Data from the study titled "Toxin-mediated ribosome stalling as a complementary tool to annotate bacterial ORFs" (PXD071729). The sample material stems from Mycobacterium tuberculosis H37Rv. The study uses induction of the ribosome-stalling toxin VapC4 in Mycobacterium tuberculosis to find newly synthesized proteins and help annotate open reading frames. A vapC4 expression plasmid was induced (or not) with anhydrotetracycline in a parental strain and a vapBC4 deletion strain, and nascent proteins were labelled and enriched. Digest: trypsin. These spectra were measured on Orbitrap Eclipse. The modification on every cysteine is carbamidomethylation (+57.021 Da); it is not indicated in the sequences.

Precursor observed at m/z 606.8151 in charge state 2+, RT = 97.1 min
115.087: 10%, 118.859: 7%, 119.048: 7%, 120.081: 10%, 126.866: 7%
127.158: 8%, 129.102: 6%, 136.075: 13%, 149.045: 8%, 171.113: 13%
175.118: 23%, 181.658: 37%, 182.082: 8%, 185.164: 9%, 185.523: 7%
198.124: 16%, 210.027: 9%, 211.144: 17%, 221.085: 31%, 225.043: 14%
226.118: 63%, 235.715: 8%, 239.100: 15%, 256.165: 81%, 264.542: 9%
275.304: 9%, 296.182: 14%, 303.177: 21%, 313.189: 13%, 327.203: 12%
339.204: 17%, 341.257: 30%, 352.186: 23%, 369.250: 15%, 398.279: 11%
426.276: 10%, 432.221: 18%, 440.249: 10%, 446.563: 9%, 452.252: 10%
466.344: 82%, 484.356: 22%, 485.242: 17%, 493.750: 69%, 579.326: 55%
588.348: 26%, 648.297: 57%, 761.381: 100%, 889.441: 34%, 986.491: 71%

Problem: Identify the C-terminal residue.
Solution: Arginine (R)

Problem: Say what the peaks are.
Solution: y1 +R at 175.118; y2 +Q at 303.177; y3 +E at 432.221; y5 +TD at 648.297; y6 +L at 761.381; y7 +Q at 889.441; y8 +P at 986.491; y8++ at 493.750; b4 at 452.252; y8-NH3++ at 485.242; int LPQ at 339.204; int PQLT at 440.249

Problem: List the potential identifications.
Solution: [Acetyl]-ALPQLTDEQR [firm]